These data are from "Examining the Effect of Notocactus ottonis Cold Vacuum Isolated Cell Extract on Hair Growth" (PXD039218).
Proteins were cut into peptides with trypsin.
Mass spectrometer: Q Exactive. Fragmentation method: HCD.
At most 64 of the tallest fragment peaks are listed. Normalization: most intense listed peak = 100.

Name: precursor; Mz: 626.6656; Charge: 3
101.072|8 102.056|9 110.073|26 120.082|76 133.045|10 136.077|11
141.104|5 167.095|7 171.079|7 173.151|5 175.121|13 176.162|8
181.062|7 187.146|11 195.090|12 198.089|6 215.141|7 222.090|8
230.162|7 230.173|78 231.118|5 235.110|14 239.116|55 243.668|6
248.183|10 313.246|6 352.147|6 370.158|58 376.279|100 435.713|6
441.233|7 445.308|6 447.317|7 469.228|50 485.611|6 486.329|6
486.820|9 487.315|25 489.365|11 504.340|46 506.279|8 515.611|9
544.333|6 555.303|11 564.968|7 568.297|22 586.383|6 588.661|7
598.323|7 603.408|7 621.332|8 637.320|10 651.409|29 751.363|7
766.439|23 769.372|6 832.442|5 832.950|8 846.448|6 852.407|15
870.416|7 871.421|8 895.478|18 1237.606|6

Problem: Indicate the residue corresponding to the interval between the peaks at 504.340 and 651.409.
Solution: Observed 147.069, residue mass 147.068, matched to phenylalanine (F).

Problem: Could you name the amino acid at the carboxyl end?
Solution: Lysine, K.

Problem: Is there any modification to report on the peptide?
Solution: Yes, it carries a TMT 6/10/11-plex tag on K14.

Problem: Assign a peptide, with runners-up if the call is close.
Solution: THMVVSNTLEDFQK(tmt) [very high]

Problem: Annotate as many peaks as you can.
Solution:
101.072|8 [imm. Q] 102.056|9 [imm. E] 110.073|26 [imm. H] 120.082|76 [imm. F] 133.045|10 [?] 136.077|11 [?]
141.104|5 [?] 167.095|7 [?] 171.079|7 [?] 173.151|5 [?] 175.121|13 [?] 176.162|8 [?]
181.062|7 [?] 187.146|11 [internal TL-CO] 195.090|12 [?] 198.089|6 [?] 215.141|7 [internal TL] 222.090|8 [?]
230.162|7 [?] 230.173|78 [intact tag] 231.118|5 [internal MV] 235.110|14 [?] 239.116|55 [b2] 243.668|6 [?]
248.183|10 [?] 313.246|6 [?] 352.147|6 [b3-H2O] 370.158|58 [b3] 376.279|100 [y1] 435.713|6 [b8(2+)]
441.233|7 [a4] 445.308|6 [?] 447.317|7 [?] 469.228|50 [b4] 485.611|6 [?] 486.329|6 [y2-H2O]
486.820|9 [?] 487.315|25 [y2-NH3] 489.365|11 [?] 504.340|46 [y2] 506.279|8 [?] 515.611|9 [?]
544.333|6 [?] 555.303|11 [?] 564.968|7 [?] 568.297|22 [b5] 586.383|6 [?] 588.661|7 [?]
598.323|7 [?] 603.408|7 [?] 621.332|8 [?] 637.320|10 [b6-H2O] 651.409|29 [y3] 751.363|7 [b7-H2O]
766.439|23 [y4] 769.372|6 [b7] 832.442|5 [?] 832.950|8 [?] 846.448|6 [?] 852.407|15 [b8-H2O]
870.416|7 [b8] 871.421|8 [b8 iso1] 895.478|18 [y5] 1237.606|6 [?]